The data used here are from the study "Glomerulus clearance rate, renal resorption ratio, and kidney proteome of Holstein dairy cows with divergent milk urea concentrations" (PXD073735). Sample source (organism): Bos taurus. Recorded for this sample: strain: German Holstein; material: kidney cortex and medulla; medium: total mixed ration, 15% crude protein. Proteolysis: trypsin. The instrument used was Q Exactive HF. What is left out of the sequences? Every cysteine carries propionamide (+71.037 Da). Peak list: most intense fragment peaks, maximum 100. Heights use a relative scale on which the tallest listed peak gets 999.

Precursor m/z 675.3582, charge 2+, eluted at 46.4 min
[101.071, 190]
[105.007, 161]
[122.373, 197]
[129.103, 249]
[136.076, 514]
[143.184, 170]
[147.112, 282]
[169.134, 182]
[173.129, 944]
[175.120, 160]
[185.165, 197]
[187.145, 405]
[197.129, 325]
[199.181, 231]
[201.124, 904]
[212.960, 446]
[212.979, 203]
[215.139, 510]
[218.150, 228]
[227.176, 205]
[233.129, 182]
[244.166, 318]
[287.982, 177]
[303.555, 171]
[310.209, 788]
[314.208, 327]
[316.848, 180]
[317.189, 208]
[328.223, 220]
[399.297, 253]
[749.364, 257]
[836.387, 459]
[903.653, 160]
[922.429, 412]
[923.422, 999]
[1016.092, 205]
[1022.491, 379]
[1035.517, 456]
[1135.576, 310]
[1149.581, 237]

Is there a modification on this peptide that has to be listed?
Negative.

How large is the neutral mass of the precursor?
1348.702 Da; that is (m/z − 1.00728) times 2.

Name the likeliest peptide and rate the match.
ITLVSSGSGAMGAAK (confidence 99%)

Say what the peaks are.
* 129.103 = y1-H2O+
* 147.112 = y1+
* 187.145 = a2+
* 197.129 = b2-H2O+
* 201.124 = y2-NH3+
* 215.139 = b2+
* 218.150 = y2+
* 310.209 = b3-H2O+
* 314.208 = int TLV
* 328.223 = b3+
* 749.364 = y9+
* 836.387 = y10+
* 923.422 = y11+
* 1022.491 = y12+
* 1135.576 = y13+

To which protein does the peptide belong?
Flotillin-1 (FLOT1, Q08DN8), residues 378 to 392.

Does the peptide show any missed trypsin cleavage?
It has none.

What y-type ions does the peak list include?
y1, y2, y9, y10, y11, y12 and y13.